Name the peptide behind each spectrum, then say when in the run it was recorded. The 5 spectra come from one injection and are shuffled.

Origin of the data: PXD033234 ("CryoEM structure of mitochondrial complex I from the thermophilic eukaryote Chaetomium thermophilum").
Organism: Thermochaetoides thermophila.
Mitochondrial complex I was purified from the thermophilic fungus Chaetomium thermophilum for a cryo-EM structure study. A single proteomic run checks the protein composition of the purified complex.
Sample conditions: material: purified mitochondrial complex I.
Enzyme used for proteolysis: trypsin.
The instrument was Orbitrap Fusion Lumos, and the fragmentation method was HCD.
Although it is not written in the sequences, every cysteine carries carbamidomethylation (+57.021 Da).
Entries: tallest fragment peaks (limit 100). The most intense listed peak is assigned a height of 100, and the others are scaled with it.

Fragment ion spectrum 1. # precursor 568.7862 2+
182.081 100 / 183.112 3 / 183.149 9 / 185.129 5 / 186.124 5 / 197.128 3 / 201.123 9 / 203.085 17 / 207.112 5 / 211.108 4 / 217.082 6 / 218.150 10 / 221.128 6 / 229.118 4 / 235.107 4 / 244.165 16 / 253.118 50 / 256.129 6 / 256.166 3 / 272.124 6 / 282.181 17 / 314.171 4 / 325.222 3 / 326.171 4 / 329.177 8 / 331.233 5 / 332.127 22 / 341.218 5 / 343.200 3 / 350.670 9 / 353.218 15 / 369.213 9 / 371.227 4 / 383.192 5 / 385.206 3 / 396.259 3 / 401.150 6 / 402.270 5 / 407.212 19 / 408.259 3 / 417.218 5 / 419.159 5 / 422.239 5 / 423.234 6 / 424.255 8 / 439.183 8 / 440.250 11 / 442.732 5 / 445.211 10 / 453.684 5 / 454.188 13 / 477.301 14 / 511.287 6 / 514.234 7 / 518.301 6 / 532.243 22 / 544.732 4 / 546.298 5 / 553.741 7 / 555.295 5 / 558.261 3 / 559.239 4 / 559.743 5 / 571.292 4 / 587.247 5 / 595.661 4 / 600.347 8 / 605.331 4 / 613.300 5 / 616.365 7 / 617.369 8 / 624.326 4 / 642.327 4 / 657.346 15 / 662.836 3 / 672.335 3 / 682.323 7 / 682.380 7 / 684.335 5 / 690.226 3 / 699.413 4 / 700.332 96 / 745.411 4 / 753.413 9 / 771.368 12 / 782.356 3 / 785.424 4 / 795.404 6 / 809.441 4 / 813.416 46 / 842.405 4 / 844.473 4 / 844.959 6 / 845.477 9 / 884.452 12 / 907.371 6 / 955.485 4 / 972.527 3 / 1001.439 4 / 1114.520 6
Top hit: MAEISPALAAY
Probability: 99%
Interpreted peaks:
mz,ion
182.081,y1
183.112,internal-IS-H2O
185.129,internal-AL
201.123,internal-IS
203.085,b2
235.107,y2-H2O
253.118,y2
256.129,internal-SPA
256.166,internal-ALA
282.181,internal-PAL
314.171,internal-AEI
332.127,b3
353.218,internal-PALA
369.213,internal-ISPA
417.218,a4
424.255,internal-PALAA
445.211,b4
514.234,b5-H2O
532.243,b5
605.331,y6
672.335,a7
682.323,b7-H2O
700.332,b7
785.424,a8
795.404,b8-H2O
813.416,b8
884.452,b9
955.485,b10
RT: 44.4 min

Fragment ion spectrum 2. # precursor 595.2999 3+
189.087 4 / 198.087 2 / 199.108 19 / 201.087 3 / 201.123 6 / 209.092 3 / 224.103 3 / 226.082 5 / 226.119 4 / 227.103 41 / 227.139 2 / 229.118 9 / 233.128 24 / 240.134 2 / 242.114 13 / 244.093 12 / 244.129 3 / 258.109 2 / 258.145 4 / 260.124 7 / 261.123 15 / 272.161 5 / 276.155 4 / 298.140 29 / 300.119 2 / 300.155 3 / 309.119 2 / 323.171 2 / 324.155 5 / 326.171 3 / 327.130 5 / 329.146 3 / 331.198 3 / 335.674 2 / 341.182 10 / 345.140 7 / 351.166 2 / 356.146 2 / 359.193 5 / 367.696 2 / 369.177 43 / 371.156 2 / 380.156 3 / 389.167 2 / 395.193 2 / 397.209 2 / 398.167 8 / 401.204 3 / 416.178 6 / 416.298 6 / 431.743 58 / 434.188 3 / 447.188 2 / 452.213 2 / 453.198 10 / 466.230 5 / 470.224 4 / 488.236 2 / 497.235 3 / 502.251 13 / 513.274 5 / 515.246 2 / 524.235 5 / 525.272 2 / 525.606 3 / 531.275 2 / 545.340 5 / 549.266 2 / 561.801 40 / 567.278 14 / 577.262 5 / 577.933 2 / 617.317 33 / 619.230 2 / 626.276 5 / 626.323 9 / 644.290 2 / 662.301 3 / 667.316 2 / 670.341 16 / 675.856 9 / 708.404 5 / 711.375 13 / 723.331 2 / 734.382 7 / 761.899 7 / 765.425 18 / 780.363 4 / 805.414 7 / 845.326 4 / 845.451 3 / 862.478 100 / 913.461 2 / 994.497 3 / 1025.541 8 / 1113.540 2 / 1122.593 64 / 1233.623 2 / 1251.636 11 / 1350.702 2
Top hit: SSSTAVEPYPGYELRK
Probability: 99%
Interpreted peaks:
mz,ion
189.087,internal-ST
199.108,internal-EP-CO
201.123,internal-VE-CO
209.092,internal-EP-H2O
227.103,internal-EP
229.118,internal-VE
233.128,internal-PY-CO
242.114,internal-STA-H2O
244.093,b3-H2O
260.124,internal-STA
261.123,internal-PY
272.161,internal-TAV
300.155,internal-AVE
326.171,internal-VEP
345.140,b4-H2O
359.193,internal-STAV
397.209,internal-AVEP
401.204,internal-TAVE
416.178,b5-H2O
416.298,y3
431.743,y7²⁺
434.188,b5
447.188,internal-PGYE
513.274,y8²⁺
515.246,b6-H2O
545.340,y4
561.801,y9²⁺
617.317,y10-H2O²⁺
626.323,y10²⁺
644.290,b7-H2O
662.301,b7
675.856,y11²⁺
708.404,y5
711.375,y12²⁺
761.899,y13²⁺
765.425,y6
805.414,y14²⁺
845.451,y7-NH3
862.478,y7
1025.541,y8
1122.593,y9
1233.623,y10-H2O
1251.636,y10
1350.702,y11
RT: 30.4 min

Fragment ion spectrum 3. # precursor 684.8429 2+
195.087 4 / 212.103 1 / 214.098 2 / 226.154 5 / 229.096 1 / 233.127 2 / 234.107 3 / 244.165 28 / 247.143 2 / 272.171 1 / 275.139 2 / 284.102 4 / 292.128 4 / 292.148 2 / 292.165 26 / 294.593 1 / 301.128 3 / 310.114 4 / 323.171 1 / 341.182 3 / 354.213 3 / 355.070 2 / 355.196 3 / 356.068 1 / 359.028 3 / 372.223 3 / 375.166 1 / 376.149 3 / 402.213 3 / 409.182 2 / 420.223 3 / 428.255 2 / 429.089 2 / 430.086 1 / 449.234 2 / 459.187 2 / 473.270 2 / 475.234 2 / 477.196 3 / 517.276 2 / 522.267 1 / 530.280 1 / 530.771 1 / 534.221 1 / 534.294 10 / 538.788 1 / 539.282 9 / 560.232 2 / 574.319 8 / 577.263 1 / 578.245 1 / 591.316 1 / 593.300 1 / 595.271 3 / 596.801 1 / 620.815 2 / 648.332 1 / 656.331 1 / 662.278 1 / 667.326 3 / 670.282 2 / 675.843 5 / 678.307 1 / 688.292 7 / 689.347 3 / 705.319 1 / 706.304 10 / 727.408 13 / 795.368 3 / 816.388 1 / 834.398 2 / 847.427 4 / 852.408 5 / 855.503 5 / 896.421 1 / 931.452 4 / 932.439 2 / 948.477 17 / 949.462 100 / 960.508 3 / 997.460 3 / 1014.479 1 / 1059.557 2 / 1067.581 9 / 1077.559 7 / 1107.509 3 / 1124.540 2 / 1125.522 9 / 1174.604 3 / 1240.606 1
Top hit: GAYKPYN[Deamidated]TTQPK
Probability: 99%
Interpreted peaks:
mz,ion
226.154,y2-H2O
244.165,y2
292.128,b3
292.165,internal-YK
354.213,y3-H2O
355.196,y3-NH3
372.223,y3
376.149,internal-PYN[Deamidated]
402.213,b4-H2O
420.223,b4
473.270,y4
475.234,y8²⁺
477.196,internal-PYN[Deamidated]T
517.276,b5
530.280,y9-H2O²⁺
530.771,y9-NH3²⁺
539.282,y9²⁺
574.319,y5
578.245,internal-PYN[Deamidated]TT
620.815,y10²⁺
656.331,y11²⁺
675.843,precursor-H2O²⁺
689.347,y6
706.304,internal-PYN[Deamidated]TTQ
795.368,b7
834.398,y7-H2O
852.408,y7
896.421,b8
931.452,y8-H2O
932.439,y8-NH3
949.462,y8
997.460,b9
1077.559,y9
1107.509,b10-H2O
1125.522,b10
RT: 22.9 min

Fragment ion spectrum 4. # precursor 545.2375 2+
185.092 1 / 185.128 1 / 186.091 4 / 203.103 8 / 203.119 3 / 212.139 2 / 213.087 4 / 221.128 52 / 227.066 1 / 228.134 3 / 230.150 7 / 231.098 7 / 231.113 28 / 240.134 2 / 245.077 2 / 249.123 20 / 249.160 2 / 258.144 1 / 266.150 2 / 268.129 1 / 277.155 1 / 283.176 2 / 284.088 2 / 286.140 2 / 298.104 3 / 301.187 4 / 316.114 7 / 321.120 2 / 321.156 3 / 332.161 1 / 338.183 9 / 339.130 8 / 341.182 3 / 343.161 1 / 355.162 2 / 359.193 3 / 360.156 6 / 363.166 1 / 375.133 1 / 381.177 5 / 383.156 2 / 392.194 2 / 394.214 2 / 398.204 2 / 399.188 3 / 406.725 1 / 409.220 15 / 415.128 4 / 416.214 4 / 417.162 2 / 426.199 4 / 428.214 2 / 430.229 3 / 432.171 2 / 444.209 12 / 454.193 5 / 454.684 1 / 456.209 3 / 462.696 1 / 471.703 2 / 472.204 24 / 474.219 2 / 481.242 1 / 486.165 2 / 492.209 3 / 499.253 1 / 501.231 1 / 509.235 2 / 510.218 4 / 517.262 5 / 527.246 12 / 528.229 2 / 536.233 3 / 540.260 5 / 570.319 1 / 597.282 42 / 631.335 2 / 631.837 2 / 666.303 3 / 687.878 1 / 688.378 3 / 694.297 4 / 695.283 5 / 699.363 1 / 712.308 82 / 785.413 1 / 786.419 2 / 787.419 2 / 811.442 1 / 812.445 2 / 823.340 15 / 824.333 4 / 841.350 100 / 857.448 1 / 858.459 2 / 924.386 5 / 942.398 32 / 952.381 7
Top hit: FTEN[Deamidated]GMAYR
Probability: 99%
Interpreted peaks:
mz,ion
203.103,internal-TE-CO
213.087,internal-TE-H2O
221.128,a2
227.066,internal-EN[Deamidated]-H2O
231.098,internal-TE
231.113,b2-H2O
245.077,internal-EN[Deamidated]
249.123,b2
321.156,y2-NH3
338.183,y2
360.156,b3-H2O
375.133,internal-N[Deamidated]GMA
392.194,y3-NH3
409.220,y3
462.696,y8-H2O²⁺
471.703,y8²⁺
536.233,precursor-H2O²⁺
540.260,y4
597.282,y5
695.283,y6-NH3
712.308,y6
823.340,y7-H2O
841.350,y7
924.386,y8-H2O
942.398,y8
RT: 28.1 min

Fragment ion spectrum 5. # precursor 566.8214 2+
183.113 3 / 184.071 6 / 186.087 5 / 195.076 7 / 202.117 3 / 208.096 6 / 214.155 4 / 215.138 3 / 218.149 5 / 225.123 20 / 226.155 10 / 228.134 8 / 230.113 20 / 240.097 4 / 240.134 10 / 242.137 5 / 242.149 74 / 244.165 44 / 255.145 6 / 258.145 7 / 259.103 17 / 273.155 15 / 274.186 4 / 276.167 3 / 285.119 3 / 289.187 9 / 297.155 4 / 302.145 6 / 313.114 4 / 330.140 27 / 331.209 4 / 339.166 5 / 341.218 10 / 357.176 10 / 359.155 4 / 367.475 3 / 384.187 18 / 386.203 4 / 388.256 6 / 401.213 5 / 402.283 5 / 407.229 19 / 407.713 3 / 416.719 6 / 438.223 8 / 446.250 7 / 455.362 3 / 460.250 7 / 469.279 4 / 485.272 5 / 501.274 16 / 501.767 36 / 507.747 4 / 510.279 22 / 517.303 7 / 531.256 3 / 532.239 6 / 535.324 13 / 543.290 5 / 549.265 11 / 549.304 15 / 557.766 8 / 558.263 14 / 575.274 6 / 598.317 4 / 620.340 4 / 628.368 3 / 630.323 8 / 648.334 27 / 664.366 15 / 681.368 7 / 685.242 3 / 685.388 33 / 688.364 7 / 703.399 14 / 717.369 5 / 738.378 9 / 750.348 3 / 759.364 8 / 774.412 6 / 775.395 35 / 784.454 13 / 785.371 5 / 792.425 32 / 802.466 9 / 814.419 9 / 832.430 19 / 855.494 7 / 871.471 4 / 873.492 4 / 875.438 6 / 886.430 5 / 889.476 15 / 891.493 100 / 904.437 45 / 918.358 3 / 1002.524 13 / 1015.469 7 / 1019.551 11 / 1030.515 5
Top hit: IQVQEKYPK
Probability: 99%
Interpreted peaks:
mz,ion
214.155,a2
225.123,b2-NH3
226.155,y2-H2O
228.134,internal-QV
240.134,internal-EK-H2O
242.149,b2
244.165,y2
258.145,internal-EK
339.166,internal-VQE-H2O
341.218,b3
357.176,internal-VQE
386.203,internal-QEK
407.229,y3
446.250,y7²⁺
469.279,b4
485.272,internal-VQEK
501.274,y8-H2O²⁺
501.767,y8-NH3²⁺
510.279,y8²⁺
535.324,y4
549.265,internal-QEKY
598.317,b5
664.366,y5
774.412,y6-H2O
775.395,y6-NH3
792.425,y6
871.471,b7-H2O
889.476,b7
891.493,y7
1002.524,y8-NH3
1019.551,y8
RT: 25.3 min